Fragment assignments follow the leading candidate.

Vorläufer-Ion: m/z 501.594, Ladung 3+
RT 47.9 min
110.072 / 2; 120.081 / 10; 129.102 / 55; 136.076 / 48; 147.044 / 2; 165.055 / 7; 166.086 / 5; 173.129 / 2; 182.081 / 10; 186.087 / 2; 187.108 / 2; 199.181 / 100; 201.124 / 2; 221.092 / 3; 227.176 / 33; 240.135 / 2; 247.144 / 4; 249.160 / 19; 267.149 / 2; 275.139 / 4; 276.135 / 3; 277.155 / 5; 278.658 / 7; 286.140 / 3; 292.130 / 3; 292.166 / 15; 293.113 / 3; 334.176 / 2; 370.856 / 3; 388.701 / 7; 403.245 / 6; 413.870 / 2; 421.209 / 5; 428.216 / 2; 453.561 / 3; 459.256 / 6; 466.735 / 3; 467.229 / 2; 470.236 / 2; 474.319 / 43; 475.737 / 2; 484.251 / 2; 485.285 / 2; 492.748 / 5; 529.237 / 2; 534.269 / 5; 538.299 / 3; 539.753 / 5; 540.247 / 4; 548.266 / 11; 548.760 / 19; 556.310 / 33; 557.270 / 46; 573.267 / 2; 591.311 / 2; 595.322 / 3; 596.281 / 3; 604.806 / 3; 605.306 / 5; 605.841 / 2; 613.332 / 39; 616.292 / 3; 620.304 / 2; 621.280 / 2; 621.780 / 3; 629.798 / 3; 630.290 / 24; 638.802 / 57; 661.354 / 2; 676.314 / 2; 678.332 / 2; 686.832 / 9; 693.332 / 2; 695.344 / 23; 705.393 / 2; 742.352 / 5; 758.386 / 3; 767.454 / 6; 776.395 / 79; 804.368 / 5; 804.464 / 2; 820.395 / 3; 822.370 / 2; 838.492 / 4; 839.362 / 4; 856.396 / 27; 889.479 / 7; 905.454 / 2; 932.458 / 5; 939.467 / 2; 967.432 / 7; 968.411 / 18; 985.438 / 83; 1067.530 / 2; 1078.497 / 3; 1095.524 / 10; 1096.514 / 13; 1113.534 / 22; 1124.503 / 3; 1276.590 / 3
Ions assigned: y1 +Y at 182.08, y5 at 742.35, y6 +N at 856.40, y7 +E at 985.44, y8 +K at 1113.53, y8++ at 557.27, y9 +Y at 1276.59, y9++ at 638.80, y10++ +I at 695.34, b2 +II at 227.18, b10++ at 661.35, y2-H2O at 292.13, y2-NH3 at 293.11, y4-NH3 at 596.28, y6-NH3 at 839.36, y7-H2O at 967.43, y7-NH3 at 968.41, y8-H2O at 1095.52, y8-NH3 at 1096.51, y8-H2O++ at 548.27, y8-NH3++ at 548.76, y9-H2O++ at 629.80, y9-NH3++ at 630.29, y10-NH3++ at 686.83, a2 at 199.18, IY-CO internal at 249.16, FQ internal at 276.14, IY internal at 277.16, YK internal at 292.17, YKE internal at 421.21, ENER internal at 529.24, immonium F at 120.08, immonium Y at 136.08
Match: IIYKENERFQY, 0.99
Mods: none | Share of listed intensity explained: 59% | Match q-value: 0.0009 | Neutral mass: 1501.760 Da | Order not shown by the fragments: E7-Q10

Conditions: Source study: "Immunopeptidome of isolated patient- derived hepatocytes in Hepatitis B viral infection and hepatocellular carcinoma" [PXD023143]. The biological material was derived from Homo sapiens. Peptides analyzed as is, no protease digest. Fragmentation was carried out by HCD, with Orbitrap Fusion Lumos as the instrument.